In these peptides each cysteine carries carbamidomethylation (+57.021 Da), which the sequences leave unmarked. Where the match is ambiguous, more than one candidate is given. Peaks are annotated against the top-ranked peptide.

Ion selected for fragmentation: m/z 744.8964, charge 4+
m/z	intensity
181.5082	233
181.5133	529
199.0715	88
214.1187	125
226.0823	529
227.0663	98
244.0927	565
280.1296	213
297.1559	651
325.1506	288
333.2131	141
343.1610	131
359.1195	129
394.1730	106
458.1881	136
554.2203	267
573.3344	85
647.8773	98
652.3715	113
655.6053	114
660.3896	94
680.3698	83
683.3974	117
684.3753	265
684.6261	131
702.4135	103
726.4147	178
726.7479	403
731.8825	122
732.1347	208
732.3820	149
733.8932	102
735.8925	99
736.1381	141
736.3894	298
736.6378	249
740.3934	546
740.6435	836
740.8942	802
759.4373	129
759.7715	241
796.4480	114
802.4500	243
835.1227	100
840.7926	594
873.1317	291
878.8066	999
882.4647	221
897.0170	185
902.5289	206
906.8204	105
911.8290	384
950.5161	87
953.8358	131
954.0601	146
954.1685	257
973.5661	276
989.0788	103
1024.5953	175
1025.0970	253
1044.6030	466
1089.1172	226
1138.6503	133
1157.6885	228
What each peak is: 333.2131 is y_3 +SVK, 702.4135 is y_6 +QQL, 902.5289 is y_8 +VT, 973.5661 is y_9 +A, 1044.6030 is y_10 +A, 1157.6885 is y_11 +L, 647.8773 is y_12 2+ +H, 683.3974 is y_13 2+ +A, 897.0170 is y_17 2+, 989.0788 is y_19 2+ +AL, 1024.5953 is y_20 2+ +A, 1089.1172 is y_21 2+ +E, 726.4147 is y_21 3+, 1138.6503 is y_22 2+ +V, 759.4373 is y_22 3+, 802.4500 is y_23 3+ +E, 840.7926 is y_24 3+ +D, 878.8066 is y_25 3+ +N, 911.8290 is y_26 3+ +V, 244.0927 is b_2 +EN, 343.1610 is b_3 +V, 226.0823 is b_2-H2O, 227.0663 is b_2-NH3, 325.1506 is b_3-H2O, 554.2203 is b_5-H2O, 740.3934 is prec-H2O 4+, 740.6435 is prec-NH3 4+, 214.1187 is int NV, 359.1195 is int NDE, 458.1881 is int VNDE, 726.7479 is y_21 3+ isotope, 740.8942 is prec-NH3 4+ isotope, 759.7715 is y_22 3+ isotope, 1025.0970 is y_20 2+ isotope
Rank 1: ENVNDEVEAALAKEVAHLAAVTQQLSVK (very strong, 99%)
Mods: none; Precursor mass error: +0.0 ppm; Backbone bonds with an ion: 17 of 27; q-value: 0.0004; Protein: Tektin (CHLREDRAFT_24358, A8J8F6); Taxon: Chlamydomonas reinhardtii; Neutral mass: 2975.556 Da; Residues whose order the peaks leave open: E1-N2, A10-L11, A12-V15, V21-T22, Q23-L25, S26-K28

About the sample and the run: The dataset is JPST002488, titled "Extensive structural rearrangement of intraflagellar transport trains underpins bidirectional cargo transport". The sample was prepared from Chlamydomonas reinhardtii. Deciliated cilia cross-linked in situ with 1 mM DSSO, acetone precipitated, reduced, alkylated, digested with trypsin/LysC, C18 desalted, fractionated by Superdex 30 size exclusion chromatography; Orbitrap Eclipse LC-MS with FAIMS at several compensation voltages. Experimental condition: strain: CC-4422 (dhc1b-3, mt+); genotype: dhc1b-3 temperature-sensitive dynein-2 heavy chain mutant; material: cilia; treatment: 34 °C for 10 hours, in situ DSSO cross-linking; medium: Tris-acetate-phosphate (TAP); extract: DSSO cross-linked peptides, size exclusion chromatography fraction; fraction: SEC A4. The digesting enzyme was trypsin. Instrument of acquisition: Orbitrap Eclipse.